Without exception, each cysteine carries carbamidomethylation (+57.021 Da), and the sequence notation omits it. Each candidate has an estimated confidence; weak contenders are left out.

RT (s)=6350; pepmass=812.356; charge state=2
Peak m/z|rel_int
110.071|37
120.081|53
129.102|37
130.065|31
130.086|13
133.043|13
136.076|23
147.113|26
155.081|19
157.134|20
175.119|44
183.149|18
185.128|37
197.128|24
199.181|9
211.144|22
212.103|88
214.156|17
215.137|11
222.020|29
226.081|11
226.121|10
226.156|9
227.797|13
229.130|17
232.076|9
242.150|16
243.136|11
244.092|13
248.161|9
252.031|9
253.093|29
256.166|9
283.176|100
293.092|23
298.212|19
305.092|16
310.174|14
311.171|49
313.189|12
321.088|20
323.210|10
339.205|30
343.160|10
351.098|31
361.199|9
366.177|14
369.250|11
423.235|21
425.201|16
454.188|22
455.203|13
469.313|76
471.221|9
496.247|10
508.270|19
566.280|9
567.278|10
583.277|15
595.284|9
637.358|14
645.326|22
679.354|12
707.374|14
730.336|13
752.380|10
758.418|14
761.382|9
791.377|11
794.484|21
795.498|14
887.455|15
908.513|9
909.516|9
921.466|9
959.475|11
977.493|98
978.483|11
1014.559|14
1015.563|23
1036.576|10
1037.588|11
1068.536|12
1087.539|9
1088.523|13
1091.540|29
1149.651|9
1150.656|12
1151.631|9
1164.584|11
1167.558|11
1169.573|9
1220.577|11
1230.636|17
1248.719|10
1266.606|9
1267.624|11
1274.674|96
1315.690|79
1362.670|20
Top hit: ENCEGFELHFWR 0.90
Theoretical neutral mass: 1622.6936 Da
Explained intensity: 14%
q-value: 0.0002
Residues whose order the peaks leave open: E1-N2, G5-F6
What each peak is: y1+ at 175.12, y2+ at 361.20, y3+ at 508.27, y4+ at 645.33, y5+ at 758.42, y6+ at 887.46, y8+ at 1091.54, y9+ at 1220.58, b2+ at 244.09, b2-H2O+ at 226.08, immonium H at 110.07, immonium F at 120.08, immonium C(cam) at 133.04

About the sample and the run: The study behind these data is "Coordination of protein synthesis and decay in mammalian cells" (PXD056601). Organism of origin: Mus musculus. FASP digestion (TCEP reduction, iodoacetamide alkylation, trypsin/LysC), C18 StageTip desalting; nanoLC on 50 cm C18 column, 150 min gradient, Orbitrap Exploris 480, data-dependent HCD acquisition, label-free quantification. Proteolytic enzyme: trypsin. Mass spectrometer Orbitrap Exploris 480, fragmentation HCD.